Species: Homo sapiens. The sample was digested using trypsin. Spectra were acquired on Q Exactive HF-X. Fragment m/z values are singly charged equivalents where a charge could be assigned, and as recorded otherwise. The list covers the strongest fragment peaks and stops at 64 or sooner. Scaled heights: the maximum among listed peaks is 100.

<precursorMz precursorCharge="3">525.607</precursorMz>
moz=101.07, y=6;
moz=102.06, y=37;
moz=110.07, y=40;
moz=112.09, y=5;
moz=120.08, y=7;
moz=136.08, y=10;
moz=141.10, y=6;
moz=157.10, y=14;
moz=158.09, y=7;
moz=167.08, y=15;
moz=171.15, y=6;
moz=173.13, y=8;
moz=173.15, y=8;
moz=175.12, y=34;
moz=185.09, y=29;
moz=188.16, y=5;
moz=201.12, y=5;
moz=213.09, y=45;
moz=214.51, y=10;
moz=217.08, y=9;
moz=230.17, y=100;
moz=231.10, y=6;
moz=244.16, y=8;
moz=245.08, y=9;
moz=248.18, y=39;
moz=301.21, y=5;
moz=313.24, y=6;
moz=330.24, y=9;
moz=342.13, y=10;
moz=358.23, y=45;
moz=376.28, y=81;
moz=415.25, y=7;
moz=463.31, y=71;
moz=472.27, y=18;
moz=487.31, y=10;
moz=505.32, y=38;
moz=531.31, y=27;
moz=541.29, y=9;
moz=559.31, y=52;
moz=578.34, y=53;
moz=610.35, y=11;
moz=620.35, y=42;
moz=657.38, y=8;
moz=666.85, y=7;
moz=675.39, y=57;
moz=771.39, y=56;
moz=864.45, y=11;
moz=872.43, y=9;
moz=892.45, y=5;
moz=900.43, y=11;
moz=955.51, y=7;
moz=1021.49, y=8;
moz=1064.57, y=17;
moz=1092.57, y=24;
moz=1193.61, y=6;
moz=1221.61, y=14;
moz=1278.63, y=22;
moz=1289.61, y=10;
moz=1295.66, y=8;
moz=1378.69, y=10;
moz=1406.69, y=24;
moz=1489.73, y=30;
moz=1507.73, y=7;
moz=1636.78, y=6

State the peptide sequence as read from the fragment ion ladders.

The neutral mass of the precursor (m/z 525.607, 3+) is 1573.799 Da.

y-ion ladder, read starting at the C-terminus, from H2O plus a proton (19.018):
y1 376.28: +357.26 = K(+229.16)
y2 463.31: +87.03 = S
y3 578.34: +115.03 = D
y4 675.39: +97.05 = P
Last y ion to whole peptide (MH+): 899.42 = an unassigned stretch

For the b series, read from the N-terminus and start from a proton (1.007):
b1 358.23: +357.22 = Q with the terminal +229.16
b2 415.25: +57.02 = G
b3 472.27: +57.02 = G
b4 559.31: +87.04 = S
b6 771.39: +212.08 = tentatively D + P, order unknown
b7 900.43: +129.04 = E

These singly charged ions give only part of the sequence: [TMT6plex]-QGGS[gap 212.08]EPDSK[TMT6plex].

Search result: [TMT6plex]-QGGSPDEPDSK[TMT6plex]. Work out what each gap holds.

The gap of 212.08 is PD, calculated 212.080.
Calculated mass 1573.799 Da; observed 1573.799 Da.

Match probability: 0.99
Assigned peaks: 376.28 [y1+], 463.31 [y2+], 578.34 [y3+], 675.39 [y4+], 358.23 [b1+], 415.25 [b2+], 472.27 [b3+], 559.31 [b4+], 771.39 [b6+], 900.43 [b7+], 657.38 [y4-H2O+], 541.29 [b4-H2O+], 330.24 [a1+], 531.31 [a4+], 872.43 [a7+], 342.13 [PDE internal], 101.07 [imm(Q)], 102.06 [imm(E)], 230.17 [cleaved tag]